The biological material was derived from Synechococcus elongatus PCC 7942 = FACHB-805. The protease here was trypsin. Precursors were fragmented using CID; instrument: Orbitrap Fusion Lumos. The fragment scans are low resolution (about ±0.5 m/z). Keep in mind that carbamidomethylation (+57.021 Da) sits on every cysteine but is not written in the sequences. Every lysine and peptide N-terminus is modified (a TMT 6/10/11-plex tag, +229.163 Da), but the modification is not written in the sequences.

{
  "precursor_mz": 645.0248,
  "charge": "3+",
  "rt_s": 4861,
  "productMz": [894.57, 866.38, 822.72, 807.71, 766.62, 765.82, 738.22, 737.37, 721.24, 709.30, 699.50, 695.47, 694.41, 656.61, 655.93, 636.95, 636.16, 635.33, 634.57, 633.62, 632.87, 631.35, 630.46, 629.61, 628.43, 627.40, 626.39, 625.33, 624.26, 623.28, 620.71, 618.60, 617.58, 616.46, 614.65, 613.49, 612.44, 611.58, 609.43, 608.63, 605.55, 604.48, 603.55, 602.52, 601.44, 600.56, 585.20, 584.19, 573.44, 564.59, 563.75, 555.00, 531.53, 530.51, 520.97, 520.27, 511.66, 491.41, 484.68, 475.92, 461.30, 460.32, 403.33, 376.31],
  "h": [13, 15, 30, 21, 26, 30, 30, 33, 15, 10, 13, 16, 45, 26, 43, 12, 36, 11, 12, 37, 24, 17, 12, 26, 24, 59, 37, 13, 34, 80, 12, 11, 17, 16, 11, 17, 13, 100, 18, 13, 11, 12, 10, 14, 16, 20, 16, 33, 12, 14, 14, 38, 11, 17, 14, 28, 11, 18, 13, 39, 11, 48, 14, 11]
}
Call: ILNEPTAASLAYGLDR (confidence 0.90)
Formula: C83[13C]4H142N21[15N]O27
Mass error: +0.3 ppm
Intensity explained: 36%
Backbone bonds with an ion: 7 of 15
Neutral mass: 1932.053 Da
Stretches of unproven order: I1-E4, P5-A8, S9-L10, D15-R16
Labelled peaks: y3 = 403.33, y4 = 460.32, y4 iso1 = 461.30, b9-H2O^2 = 555.00, b10-H2O^2 = 611.58, b10^2 = 620.71, y5 = 623.28, y5 iso1 = 624.26, b11^2 = 655.93, y6 = 694.41, y6 iso1 = 695.47, b4 = 699.50, b12^2 = 737.37, b14^2 = 822.72, y8 = 894.57